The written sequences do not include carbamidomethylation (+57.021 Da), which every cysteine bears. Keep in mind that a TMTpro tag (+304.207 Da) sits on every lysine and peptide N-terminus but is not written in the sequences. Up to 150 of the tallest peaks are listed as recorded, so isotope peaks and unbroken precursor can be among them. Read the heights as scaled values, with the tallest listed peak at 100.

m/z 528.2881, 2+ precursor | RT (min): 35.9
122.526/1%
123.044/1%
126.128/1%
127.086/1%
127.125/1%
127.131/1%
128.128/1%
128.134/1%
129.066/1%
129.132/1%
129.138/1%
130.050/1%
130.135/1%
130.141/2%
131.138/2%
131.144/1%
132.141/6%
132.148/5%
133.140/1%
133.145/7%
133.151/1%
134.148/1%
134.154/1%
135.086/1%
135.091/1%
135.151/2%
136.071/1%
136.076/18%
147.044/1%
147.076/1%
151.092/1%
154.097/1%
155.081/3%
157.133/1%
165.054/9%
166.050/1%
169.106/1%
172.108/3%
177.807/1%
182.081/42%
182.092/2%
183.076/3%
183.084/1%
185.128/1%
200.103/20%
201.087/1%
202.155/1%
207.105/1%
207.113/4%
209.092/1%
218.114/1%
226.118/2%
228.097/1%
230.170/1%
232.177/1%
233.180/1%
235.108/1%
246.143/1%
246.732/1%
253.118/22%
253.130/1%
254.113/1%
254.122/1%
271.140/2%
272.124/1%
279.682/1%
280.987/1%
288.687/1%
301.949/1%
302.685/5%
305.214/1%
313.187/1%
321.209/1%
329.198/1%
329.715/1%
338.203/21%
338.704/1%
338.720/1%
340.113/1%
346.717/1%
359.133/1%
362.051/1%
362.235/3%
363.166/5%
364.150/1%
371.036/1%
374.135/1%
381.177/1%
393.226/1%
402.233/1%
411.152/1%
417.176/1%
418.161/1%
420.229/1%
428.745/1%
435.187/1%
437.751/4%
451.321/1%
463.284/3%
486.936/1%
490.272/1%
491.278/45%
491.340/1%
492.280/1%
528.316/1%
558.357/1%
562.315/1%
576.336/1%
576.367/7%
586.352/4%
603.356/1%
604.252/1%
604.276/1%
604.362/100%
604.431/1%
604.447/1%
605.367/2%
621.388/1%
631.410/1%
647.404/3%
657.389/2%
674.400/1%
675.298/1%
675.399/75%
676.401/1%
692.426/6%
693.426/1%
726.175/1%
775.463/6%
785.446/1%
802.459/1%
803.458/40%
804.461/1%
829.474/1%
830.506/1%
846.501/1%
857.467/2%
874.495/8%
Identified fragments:
182.081: y1 +Y
253.118: y2 +A
381.177: y3 +Q
362.235: b1 +G
491.278: b2 +E
604.362: b3 +I
675.399: b4 +A
803.458: b5 +Q
874.495: b6 +A
235.108: y2-H2O
363.166: y3-H2O
364.150: y3-NH3
435.187: y4-NH3
586.352: b3-H2O
657.389: b4-H2O
785.446: b5-H2O
857.467: b6-NH3
463.284: a2
576.367: a3
647.404: a4
775.463: a5
846.501: a6
157.133: int IA-CO
172.108: int AQ-CO
185.128: int IA
200.103: int AQ
271.140: int AQA
313.187: int IAQ
136.076: imm(Y)
305.214: tag ion
126.128: reporter ion
127.125: reporter ion
127.131: reporter ion
128.128: reporter ion
128.134: reporter ion
129.132: reporter ion
129.138: reporter ion
130.135: reporter ion
130.141: reporter ion
131.138: reporter ion
131.144: reporter ion
132.141: reporter ion
132.148: reporter ion
133.140: reporter ion
133.145: reporter ion
133.151: reporter ion
134.148: reporter ion
134.154: reporter ion
135.151: reporter ion
183.084: y1 iso1
254.122: y2 iso1
492.280: b2 iso1
605.367: b3 iso1
676.401: b4 iso1
804.461: b5 iso1
Match: GEIAQAY
Certainty: near certain, 99%
Modifications: only the fixed ones; Elemental formula: C41[13C]7H75N9[15N]2O15; Calculated mass: 1054.5620 Da; Mass error: -0.3 ppm; Bonds covered: 6 of 6; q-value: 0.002; Organism: Mus musculus; Observed mass: 1054.562 Da; Peptide ends: one end was not made by the enzyme

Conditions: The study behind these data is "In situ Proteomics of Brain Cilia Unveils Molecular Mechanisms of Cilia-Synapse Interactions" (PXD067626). Species: Mus musculus. Recorded for this sample: extract: streptavidin-enriched biotinylated proteins; fraction: fraction 2. Digestion protease: trypsin. Fragmentation by HCD.